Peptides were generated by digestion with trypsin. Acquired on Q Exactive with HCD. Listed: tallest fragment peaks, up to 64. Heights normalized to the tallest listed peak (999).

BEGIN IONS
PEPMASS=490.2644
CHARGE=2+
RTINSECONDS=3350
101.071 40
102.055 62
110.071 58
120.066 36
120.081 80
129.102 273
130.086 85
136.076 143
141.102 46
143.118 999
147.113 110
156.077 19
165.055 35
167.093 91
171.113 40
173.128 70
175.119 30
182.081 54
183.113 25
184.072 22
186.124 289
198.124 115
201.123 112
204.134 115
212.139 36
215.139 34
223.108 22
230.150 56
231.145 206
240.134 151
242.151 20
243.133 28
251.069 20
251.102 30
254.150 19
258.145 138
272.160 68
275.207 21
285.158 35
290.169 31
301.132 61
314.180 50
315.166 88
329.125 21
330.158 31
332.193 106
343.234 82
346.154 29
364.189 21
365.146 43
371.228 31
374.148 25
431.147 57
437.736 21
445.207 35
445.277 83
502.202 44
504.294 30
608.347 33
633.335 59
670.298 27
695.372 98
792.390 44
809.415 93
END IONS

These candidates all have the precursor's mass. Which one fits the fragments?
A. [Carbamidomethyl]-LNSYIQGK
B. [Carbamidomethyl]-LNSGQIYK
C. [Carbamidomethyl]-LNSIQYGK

A - [Carbamidomethyl]-LNSYIQGK. Matches among the b and y ions: 9 for A, 6 for B and 7 for C.

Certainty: strong
Assigned peaks:
101.071  Q immonium
129.102  y1-18
130.086  y1-17
136.076  Y immonium
143.118  a1
147.113  y1
171.113  b1
186.124  y2-18
204.134  y2
223.108  SY-28 internal
242.151  IQ internal
251.102  SY internal
285.158  b2
314.180  y3-18
315.166  y3-17
332.193  y3
364.189  SYI internal
365.146  NSY internal
445.277  y4
608.347  y5
695.372  y6
792.390  y7-17
809.415  y7